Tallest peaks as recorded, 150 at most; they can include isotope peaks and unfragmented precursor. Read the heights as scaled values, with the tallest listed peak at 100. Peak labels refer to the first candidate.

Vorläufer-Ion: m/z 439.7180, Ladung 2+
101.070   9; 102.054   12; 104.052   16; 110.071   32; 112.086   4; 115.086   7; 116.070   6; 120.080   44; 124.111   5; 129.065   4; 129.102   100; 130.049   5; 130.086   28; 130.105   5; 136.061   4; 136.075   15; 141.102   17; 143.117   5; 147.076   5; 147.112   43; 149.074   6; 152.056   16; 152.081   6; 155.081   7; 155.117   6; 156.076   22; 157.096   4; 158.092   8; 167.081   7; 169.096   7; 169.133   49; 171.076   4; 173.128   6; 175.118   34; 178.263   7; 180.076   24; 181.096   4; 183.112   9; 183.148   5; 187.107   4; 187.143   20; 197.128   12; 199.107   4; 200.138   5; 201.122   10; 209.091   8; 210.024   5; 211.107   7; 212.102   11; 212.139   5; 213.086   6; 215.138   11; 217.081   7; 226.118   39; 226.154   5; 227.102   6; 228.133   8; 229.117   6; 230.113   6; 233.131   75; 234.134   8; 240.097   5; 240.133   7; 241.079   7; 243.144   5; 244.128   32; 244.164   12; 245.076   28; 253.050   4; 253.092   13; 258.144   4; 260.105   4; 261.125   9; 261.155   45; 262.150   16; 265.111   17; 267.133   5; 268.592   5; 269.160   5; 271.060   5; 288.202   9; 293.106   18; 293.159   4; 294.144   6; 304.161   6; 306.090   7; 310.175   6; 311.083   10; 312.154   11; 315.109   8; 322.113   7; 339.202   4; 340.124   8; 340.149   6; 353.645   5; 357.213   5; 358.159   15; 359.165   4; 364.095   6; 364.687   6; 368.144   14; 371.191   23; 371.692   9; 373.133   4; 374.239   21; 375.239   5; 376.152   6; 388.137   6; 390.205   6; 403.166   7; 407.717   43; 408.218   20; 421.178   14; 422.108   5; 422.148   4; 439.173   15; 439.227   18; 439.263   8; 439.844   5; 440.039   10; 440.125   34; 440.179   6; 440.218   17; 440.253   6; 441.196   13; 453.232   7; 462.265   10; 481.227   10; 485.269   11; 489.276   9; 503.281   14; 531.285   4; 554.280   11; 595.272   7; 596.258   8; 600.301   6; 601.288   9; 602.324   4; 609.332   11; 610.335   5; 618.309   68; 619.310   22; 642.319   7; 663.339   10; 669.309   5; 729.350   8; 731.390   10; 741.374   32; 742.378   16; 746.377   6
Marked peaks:
y1+: 147.112
y2+: 261.155
y3+: 374.239
y4+: 503.281
y5+: 618.309
y6+: 731.390
b2+: 261.125
b3+: 376.152
y1-H2O+: 129.102
y1-NH3+: 130.086
y2-H2O+: 243.144
y2-NH3+: 244.128
y3-NH3+: 357.213
y4-H2O+: 485.269
y5-H2O+: 600.301
b2-CH4SO+: 197.128
b3-CH4SO+: 312.154
b4-CH4SO+: 441.196
b5-CH4SO+: 554.280
a2+: 233.131
parent-CH4SO++: 407.717
internal IDE-H2O: 340.149
internal IDE: 358.159
imm E: 102.054
imm M: 104.052
y1-H2O+ 13C: 130.105
a2+ 13C: 234.134
internal IDE 13C: 359.165
y3+ 13C: 375.239
parent-CH4SO++ 13C: 408.218
y5+ 13C: 619.310
Possible sequences:
  M(ox)IDELNK (confidence 99%)
Modifications: oxidation on M1 | Theoretical neutral mass: 877.4215 Da | Precursor error: -0.1 ppm | Share of listed intensity explained: 36% | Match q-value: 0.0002 | Observed mass: 877.421 Da | Residues the ladder does not order: none

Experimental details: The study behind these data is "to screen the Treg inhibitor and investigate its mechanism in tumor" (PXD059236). The sample under study is from Homo sapiens. The study repurposes the cardiac glycoside Lanatoside C (Lac) as an inhibitor of the FOXP3/RUNX1 complex in regulatory T cells. Lac causes proteasomal degradation of RUNX1. To find the E3 ligase responsible, HEK293T cells expressing tagged RUNX1 were treated with MG132 and Lac, and RUNX1 immunoprecipitates (with IgG control) were analysed by IP-MS in three biological replicates. Conditions of this sample: strain: HEK293T expressing RUNX1-Clu-Myc; genotype: overexpression of RUNX1-Clu-Myc; treatment: MG132 then Lanatoside C; dose: MG132 5 µM; time: MG132 1 h, then Lanatoside C 6 h. Digestion protease: trypsin. Mass spectrometer Orbitrap Fusion Lumos, fragmentation HCD.